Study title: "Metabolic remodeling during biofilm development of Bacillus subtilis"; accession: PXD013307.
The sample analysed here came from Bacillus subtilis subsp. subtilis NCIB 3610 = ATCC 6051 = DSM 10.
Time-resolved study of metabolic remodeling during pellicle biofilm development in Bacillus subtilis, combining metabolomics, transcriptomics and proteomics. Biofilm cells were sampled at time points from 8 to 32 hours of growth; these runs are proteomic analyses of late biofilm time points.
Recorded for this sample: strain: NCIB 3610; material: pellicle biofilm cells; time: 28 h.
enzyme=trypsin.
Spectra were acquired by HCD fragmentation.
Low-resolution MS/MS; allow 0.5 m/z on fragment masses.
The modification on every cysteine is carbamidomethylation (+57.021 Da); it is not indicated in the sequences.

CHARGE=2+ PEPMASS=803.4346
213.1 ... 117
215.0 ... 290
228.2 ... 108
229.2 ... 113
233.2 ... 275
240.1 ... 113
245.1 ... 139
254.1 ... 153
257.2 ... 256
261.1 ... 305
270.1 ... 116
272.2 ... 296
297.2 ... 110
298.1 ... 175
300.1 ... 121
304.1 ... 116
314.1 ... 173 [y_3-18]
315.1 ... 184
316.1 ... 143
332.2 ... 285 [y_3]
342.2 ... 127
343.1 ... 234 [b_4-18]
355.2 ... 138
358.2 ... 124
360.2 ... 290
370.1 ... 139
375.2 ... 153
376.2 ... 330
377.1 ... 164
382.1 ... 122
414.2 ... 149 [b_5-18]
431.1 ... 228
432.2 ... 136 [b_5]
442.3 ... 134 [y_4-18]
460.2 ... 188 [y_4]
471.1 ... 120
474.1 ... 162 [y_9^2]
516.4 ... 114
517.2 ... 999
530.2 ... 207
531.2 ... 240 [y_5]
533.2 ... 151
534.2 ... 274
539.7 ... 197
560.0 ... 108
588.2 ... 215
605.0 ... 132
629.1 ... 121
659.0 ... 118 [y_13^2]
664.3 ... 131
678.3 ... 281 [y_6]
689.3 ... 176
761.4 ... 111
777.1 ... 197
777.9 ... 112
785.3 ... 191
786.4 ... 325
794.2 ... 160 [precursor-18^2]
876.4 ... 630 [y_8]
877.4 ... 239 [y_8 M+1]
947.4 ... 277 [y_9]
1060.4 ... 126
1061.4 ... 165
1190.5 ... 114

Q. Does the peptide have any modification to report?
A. No, none to report.

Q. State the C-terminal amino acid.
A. Lysine [K].

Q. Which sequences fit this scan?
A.
1. STTAANLAVVFAQQGK, probability 99%

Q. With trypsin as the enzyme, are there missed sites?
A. No missed sites.